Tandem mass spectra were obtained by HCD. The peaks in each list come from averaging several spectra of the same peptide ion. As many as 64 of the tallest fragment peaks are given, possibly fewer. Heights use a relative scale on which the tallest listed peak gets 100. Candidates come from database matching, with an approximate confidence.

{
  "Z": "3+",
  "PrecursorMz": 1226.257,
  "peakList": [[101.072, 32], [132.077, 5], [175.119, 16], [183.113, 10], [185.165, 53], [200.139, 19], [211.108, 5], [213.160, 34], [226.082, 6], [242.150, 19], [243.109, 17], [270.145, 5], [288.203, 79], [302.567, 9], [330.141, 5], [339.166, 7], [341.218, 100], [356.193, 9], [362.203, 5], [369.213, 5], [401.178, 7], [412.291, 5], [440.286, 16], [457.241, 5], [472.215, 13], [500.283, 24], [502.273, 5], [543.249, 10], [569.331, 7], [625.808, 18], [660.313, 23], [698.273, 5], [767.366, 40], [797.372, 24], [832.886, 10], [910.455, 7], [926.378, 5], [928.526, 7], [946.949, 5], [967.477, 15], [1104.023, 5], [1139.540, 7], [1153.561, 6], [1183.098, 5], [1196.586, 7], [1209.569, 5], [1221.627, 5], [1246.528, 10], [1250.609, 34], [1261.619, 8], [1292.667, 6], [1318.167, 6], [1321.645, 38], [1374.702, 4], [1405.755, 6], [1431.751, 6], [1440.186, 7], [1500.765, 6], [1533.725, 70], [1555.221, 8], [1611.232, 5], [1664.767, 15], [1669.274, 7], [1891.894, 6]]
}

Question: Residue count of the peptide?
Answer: Residue count: 33.

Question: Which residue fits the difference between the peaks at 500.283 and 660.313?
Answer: The peaks are 160.030 apart, matching cysteine (C) with carbamidomethylation with residue mass 160.031.

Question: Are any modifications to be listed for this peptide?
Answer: Yes. On the peptide: carbamidomethylation on C29.

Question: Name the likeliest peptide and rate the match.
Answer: VIQVENDGTQAMLASLDNLMPDAPWGLHC(cam)PDLR
Match confidence: 0.99

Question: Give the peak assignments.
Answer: imm(Q) 101.072, y1 175.119, a2 185.165, b2 213.160, int(IQ) 242.150, y2 288.203, b3 341.218, a4 412.291, b4 440.286, y4 500.283, b5 569.331, y10 2+ 625.808, y5 660.313, y13 2+ 767.366, y6 797.372, y14 2+ 832.886, y7 910.455, y8 967.477, y19 2+ 1104.023, y20 2+ 1139.540, y9 1153.561, y10 1250.609, y11 1321.645, y26 2+ 1440.186, y13 1533.725, y14 1664.767, y16 1891.894

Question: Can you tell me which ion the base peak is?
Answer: m/z: 341.218 | Ion: b3 | Description: the first 3 residues (VIQ), charge 1+

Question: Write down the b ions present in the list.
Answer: b2, b3, b4 and b5.

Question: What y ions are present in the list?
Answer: y1, y2, y4, y5, y6, y7, y8, y9, y10, y11, y13, y14, y16, y19, y20 and y26.